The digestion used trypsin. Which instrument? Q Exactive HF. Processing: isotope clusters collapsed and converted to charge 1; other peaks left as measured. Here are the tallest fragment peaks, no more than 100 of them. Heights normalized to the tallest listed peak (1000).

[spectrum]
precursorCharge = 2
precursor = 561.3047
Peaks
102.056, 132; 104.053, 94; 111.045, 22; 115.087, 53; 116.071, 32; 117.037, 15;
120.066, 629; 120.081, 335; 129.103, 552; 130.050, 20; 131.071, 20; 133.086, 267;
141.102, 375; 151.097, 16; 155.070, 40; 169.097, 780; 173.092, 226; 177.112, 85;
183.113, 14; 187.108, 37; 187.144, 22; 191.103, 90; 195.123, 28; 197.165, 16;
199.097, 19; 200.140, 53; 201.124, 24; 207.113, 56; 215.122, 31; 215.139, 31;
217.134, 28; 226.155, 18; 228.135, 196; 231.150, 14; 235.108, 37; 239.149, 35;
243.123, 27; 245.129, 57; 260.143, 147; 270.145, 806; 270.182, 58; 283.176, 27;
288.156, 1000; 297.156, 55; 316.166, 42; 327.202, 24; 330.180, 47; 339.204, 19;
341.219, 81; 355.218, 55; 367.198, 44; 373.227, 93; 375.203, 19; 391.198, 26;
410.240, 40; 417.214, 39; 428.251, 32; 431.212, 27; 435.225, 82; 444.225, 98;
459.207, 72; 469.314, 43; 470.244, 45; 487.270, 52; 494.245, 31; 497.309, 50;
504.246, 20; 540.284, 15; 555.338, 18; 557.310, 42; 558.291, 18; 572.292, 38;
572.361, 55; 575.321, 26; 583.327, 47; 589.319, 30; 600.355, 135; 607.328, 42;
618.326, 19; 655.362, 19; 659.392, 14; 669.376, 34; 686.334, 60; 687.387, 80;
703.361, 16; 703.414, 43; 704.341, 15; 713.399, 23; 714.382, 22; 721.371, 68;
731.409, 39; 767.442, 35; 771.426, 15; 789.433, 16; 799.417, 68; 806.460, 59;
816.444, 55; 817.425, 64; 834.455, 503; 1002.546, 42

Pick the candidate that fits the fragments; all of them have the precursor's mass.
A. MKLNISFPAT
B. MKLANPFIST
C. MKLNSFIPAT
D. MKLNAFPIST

MKLNISFPAT, option A.

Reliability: 0.99
Ions assigned:
120.07,y1+
191.10,y2+
288.16,y3+
435.23,y4+
260.14,b2+
373.23,b3+
487.27,b4+
600.36,b5+
687.39,b6+
834.46,b7+
1002.55,b9+
102.06,y1-H2O+
173.09,y2-H2O+
270.15,y3-H2O+
417.21,y4-H2O+
504.25,y5-H2O+
355.22,b3-H2O+
470.24,b4-NH3+
583.33,b5-NH3+
669.38,b6-H2O+
816.44,b7-H2O+
817.43,b7-NH3+
572.36,a5+
659.39,a6+
806.46,a7+
141.10,internal-PA-CO
169.10,internal-PA
183.11,internal-IS-H2O
200.14,internal-LN-CO
201.12,internal-IS
207.11,internal-SF-CO
217.13,internal-FP-CO
228.14,internal-LN
235.11,internal-SF
245.13,internal-FP
316.17,internal-FPA
341.22,internal-LNI
428.25,internal-LNIS
469.31,internal-KLNI
104.05,immonium M
120.08,immonium F